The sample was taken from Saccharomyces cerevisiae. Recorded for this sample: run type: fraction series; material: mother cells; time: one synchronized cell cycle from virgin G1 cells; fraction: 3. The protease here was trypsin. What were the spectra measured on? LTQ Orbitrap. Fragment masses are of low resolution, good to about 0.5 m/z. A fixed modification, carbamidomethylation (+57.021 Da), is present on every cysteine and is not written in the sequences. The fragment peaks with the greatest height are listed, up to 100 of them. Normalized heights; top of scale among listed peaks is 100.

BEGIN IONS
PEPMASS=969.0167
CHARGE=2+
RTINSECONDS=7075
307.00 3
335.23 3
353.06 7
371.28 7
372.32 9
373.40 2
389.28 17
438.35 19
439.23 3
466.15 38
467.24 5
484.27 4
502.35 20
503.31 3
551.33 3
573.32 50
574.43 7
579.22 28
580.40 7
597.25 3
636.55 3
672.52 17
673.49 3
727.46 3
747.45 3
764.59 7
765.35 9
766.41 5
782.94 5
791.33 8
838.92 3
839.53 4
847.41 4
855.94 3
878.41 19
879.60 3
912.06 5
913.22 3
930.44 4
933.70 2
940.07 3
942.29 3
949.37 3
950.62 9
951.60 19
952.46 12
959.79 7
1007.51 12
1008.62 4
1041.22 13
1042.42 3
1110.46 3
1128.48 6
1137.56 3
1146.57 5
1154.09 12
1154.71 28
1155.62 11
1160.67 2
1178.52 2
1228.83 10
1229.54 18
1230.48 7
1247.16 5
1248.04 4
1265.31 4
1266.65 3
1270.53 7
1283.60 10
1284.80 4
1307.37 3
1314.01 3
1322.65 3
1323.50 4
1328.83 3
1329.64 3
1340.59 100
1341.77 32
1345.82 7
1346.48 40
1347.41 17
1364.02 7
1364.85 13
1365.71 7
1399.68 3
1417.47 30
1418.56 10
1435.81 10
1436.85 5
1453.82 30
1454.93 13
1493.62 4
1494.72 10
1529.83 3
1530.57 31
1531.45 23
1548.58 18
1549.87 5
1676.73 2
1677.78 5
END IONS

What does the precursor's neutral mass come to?
The value is 1936.019 Da, the product of (m/z − 1.00728) and 2.

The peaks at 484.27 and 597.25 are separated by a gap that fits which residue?
The peaks are 112.98 apart, matching leucine or isoleucine (L/I) with residue mass 113.08.

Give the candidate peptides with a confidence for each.
* EPSGIIGEFESLVAIQNK[Label:13C(6)] (0.99)

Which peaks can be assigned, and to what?
791.33	y7
878.41	y8
1007.51	y9
1154.71	y10
1283.60	y11
1340.59	y12
1453.82	y13
727.46	y13^2
855.94	y16^2
484.27	b5
597.25	b6
930.44	b9
1146.57	b11
1137.56	y10-NH3
1266.65	y11-NH3
1322.65	y12-H2O
1549.87	y14-NH3
353.06	b4-H2O
466.15	b5-H2O
765.35	b8-H2O
1128.48	b11-H2O
579.22	b6-H2O or y5
467.24	b5-H2O M+1
766.41	b8-H2O M+1
879.60	y8 M+1
1008.62	y9 M+1
1155.62	y10 M+1
1284.80	y11 M+1
1341.77	y12 M+1
1454.93	y13 M+1

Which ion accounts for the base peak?
mz=1340.59; ion=y12; description=the last 12 residues (GEFESLVAIQNK), charge 1+

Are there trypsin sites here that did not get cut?
It has none.

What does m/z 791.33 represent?
The ion observed at m/z 791.33 is y7. It represents the last 7 residues (LVAIQNK), charge 1+.